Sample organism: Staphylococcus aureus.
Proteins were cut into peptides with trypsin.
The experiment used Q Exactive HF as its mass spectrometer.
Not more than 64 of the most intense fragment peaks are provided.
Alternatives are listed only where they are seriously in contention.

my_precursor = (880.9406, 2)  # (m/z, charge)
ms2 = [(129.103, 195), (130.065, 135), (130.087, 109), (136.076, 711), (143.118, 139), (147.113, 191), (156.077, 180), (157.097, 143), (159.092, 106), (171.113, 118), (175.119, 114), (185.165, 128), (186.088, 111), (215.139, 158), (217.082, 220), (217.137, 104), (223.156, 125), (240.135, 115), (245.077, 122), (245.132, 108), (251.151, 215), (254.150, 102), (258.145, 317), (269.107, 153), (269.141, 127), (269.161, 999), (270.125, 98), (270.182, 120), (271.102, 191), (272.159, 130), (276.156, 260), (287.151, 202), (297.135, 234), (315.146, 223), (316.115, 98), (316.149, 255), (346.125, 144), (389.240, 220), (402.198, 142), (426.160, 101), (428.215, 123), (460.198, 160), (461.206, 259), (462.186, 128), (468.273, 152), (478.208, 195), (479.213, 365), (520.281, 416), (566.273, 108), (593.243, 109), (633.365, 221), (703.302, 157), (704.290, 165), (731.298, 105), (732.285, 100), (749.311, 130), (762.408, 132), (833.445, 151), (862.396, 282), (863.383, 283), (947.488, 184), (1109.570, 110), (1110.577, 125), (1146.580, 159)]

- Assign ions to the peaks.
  {"147.113": "y1", "276.156": "y2", "389.240": "y3", "520.281": "y4", "633.365": "y5", "762.408": "y6", "833.445": "y7", "947.488": "y8", "1146.580": "y10", "157.097": "b2", "270.182": "b3", "130.087": "y1-NH3", "258.145": "y2-H2O", "129.103": "a2", "254.150": "int GLT-H2O", "272.159": "int GLT", "316.115": "int DEA", "346.125": "int TDE", "428.215": "int NAEI"}

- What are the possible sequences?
  VGLTDEAQNAEIMIEK [confident]

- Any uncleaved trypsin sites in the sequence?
  Count: 0.

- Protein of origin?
  DNA-directed RNA polymerase subunit alpha (rpoA, P66705), residues 225 to 240.